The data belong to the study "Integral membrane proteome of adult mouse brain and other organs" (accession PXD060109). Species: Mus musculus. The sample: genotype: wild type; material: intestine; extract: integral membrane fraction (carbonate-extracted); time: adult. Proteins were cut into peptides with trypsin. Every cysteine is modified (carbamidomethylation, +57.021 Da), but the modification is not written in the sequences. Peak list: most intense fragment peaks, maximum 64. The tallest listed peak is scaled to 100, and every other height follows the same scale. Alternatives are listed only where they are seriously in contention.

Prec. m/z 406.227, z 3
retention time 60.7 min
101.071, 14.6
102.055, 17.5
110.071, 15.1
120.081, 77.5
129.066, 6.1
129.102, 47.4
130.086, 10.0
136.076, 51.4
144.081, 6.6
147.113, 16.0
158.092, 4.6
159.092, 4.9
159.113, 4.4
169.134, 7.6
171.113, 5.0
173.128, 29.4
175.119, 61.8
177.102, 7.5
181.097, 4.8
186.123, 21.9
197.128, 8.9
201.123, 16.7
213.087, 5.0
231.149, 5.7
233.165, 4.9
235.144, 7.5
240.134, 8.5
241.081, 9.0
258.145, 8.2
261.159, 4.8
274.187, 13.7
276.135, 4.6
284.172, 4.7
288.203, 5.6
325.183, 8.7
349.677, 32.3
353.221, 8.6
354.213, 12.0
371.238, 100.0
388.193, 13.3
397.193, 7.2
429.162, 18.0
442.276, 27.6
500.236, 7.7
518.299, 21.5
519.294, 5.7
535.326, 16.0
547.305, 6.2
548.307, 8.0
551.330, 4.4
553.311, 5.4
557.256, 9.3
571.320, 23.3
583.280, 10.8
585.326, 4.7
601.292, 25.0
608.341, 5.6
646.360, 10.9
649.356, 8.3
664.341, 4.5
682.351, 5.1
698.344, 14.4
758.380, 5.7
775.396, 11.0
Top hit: KELFQEAPVR - confident, 99%
Modifications: none; Theoretical neutral mass: 1215.6612 Da; Bonds covered: 7 of 9; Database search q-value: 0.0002; From protein: Butyrophilin-like protein 1 (Btnl1, Q7TST0); Position in protein: 335-344; Organism: Mus musculus
Marked peaks: 101.071 is Imm-Q, 102.055 is Imm-E, 120.081 is Imm-F, 158.092 is y1-NH3, 169.134 is PV-CO internal, 175.119 is y1, 186.123 is y3++, 197.128 is PV internal, 233.165 is LF-CO internal, 240.134 is b2-H2O, 258.145 is b2, 261.159 is LF internal, 274.187 is y2, 276.135 is FQ internal, 353.221 is b3-H2O, 354.213 is y3-NH3, 371.238 is y3, 442.276 is y4, 518.299 is b4, 553.311 is y5-H2O, 571.320 is y5, 646.360 is b5, 682.351 is y6-NH3, 775.396 is b6